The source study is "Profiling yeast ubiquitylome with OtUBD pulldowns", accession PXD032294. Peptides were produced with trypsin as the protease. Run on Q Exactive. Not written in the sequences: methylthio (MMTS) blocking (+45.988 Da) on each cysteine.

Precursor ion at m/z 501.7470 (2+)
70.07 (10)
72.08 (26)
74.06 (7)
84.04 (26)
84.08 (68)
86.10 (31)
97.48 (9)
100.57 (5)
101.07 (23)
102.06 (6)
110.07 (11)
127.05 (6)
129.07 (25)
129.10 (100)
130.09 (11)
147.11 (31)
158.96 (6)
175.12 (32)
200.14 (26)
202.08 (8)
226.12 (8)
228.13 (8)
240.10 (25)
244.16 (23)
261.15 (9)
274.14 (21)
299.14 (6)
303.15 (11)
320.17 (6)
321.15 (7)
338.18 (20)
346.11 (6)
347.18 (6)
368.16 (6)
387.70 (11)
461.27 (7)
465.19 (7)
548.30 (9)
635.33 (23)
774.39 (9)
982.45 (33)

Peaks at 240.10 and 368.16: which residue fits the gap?
A gap of 128.06 fits glutamine (Q), residue mass 128.06.

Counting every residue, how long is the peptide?
Residue count: 9.

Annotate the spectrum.
- y1-H2O+, 129.10
- imm. K-NH3, 84.08
- imm. L/I, 86.10
- y1+, 147.11
- a1+, 84.04
- b2+, 240.10
- imm. Q, 101.07
- y6+, 635.33
- y1-NH3+, 130.09
- y2+, 261.15
- y5+, 548.30
- y4+, 461.27
- b3+, 368.16

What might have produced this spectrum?
[Gln->pyro-Glu]-QQQSSSLNK
Chance of being right: 99%
Next best: none in contention

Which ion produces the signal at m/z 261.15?
The annotation at m/z 261.15 is y2+, which stands for the last 2 residues (NK), charge 1+.

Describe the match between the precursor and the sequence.
The calculated m/z is 501.7462, so the error is +1.7 ppm.

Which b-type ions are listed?
b2 and b3.